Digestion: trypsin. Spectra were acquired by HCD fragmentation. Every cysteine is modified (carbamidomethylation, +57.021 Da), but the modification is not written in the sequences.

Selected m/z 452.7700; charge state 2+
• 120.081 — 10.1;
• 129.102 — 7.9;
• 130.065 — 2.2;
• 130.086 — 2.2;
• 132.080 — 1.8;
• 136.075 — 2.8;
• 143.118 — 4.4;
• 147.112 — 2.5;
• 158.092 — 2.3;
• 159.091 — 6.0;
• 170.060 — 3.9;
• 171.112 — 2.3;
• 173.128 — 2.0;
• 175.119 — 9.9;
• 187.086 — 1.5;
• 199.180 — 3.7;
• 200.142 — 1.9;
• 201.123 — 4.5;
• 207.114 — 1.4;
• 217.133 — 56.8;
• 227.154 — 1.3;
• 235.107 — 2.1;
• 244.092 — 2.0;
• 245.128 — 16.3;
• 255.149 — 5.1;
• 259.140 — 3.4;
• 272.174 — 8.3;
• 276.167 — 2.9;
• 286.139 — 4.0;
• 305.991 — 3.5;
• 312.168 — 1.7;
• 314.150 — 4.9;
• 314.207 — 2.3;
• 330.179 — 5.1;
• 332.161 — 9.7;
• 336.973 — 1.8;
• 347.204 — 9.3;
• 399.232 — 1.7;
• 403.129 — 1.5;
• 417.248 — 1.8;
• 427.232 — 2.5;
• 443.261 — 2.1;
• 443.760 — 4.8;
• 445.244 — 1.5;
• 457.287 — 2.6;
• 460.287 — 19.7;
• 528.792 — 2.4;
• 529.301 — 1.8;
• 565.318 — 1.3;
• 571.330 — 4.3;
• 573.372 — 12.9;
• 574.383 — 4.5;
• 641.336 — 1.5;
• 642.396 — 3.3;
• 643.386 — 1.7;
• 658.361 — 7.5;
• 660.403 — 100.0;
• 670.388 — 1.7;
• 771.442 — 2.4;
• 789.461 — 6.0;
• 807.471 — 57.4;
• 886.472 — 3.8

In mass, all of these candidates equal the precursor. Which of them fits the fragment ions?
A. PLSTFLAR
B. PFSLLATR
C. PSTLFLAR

Select B (PFSLLATR). Matched b and y ions: 3 for A, 10 for B and 4 for C.

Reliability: 0.90
What each peak is: y1 (175.119); y2 (276.167); y3 (347.204); y4 (460.287); y5 (573.372); y6 (660.403); y7 (807.471); b2 (245.128); b3 (332.161); b4 (445.244); y1-NH3 (158.092); y2-NH3 (259.140); y3-NH3 (330.179); y4-NH3 (443.261); y6-H2O (642.396); y7-H2O (789.461); b3-H2O (314.150); b4-H2O (427.232); a2 (217.133); a4 (417.248); precursor-H2O++ (443.760); internal SL-CO (173.128); internal SL (201.123); internal FS-CO (207.114); internal FS (235.107); internal SLL (314.207); imm. F (120.081)